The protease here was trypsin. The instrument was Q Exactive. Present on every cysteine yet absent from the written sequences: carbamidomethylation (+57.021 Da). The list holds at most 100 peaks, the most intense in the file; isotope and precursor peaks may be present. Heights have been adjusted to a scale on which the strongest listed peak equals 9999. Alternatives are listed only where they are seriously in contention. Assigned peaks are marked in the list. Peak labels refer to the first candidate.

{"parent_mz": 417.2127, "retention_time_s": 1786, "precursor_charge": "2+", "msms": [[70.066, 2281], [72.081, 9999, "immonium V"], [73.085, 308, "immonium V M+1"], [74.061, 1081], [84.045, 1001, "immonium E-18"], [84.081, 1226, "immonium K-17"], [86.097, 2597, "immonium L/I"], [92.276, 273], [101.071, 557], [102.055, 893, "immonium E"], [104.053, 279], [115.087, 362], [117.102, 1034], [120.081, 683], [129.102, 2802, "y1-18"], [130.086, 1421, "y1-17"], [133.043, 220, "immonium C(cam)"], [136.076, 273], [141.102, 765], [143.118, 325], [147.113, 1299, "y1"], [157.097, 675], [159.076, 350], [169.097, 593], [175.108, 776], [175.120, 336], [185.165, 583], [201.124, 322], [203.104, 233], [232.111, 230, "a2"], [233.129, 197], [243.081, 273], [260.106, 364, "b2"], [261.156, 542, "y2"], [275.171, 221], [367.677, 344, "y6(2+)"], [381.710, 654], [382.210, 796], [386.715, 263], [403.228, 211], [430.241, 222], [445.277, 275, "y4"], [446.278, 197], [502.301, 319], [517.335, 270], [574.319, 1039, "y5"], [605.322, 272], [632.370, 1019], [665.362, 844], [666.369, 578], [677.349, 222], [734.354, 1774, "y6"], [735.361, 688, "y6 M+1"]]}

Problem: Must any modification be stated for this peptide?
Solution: No, none to report.

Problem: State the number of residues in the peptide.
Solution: Residues: 7.

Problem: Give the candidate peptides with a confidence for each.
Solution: VCEALNK
P(correct): 98%

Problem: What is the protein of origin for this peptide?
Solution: Uncharacterized protein (THAPSDRAFT_10661, B8CE63, Thalassiosira pseudonana), residues 306 to 312.

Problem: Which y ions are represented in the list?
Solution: y1, y2, y4, y5 and y6.